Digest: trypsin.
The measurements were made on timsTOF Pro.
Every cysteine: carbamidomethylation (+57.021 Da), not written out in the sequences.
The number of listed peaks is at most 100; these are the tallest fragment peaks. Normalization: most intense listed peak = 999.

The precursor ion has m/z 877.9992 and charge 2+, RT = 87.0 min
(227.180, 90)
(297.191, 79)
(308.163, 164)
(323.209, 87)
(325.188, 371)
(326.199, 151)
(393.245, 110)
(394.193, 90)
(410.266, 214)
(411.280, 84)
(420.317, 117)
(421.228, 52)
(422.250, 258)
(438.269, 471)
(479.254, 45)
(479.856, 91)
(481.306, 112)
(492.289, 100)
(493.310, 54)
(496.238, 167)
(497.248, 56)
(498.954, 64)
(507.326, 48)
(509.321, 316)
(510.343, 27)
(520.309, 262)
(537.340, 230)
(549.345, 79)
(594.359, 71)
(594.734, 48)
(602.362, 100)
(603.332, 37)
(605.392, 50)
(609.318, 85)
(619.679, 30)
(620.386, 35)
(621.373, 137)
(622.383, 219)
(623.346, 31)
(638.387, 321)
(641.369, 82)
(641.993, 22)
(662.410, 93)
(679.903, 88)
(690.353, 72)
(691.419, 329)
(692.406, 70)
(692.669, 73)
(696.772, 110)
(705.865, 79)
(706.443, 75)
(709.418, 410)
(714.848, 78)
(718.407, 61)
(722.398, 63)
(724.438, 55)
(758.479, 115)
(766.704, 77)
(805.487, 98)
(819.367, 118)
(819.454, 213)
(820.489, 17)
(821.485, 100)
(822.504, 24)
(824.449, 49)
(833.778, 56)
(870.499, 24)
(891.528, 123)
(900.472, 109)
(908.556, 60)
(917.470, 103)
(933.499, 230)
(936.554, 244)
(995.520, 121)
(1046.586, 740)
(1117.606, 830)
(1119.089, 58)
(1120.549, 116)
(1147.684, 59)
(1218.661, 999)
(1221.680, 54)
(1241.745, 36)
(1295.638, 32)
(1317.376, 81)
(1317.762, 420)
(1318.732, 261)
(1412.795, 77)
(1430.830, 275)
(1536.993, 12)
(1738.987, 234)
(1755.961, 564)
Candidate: NPILVTALNPIIGYEK
Estimated probability: 0.99
Close rivals: none close
PTMs: none
Theoretical neutral mass: 1753.9978 Da
Precursor error: -8.0 ppm
Cleavages seen: 10 of 15
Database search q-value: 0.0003
Precursor neutral mass: 1753.984 Da
Annotation: a_3 297.19, b_3-NH3 308.16, b_3 325.19, b_4 438.27, y_4 496.24, b_5-NH3 520.31, b_5 537.34, y_5 609.32, b_6-H2O 620.39, b_6-NH3 621.37, b_6 638.39, b_7-H2O 691.42, b_7-NH3 692.41, b_7 709.42, y_6 722.40, b_8-NH3 805.49, y_7 819.45, b_8 822.50, a_9 908.56, y_8 933.50, b_9 936.55, y_9 1046.59, y_10 1117.61, y_11 1218.66, b_12-H2O 1241.75, y_12 1317.76, y_13-H2O 1412.80, y_13 1430.83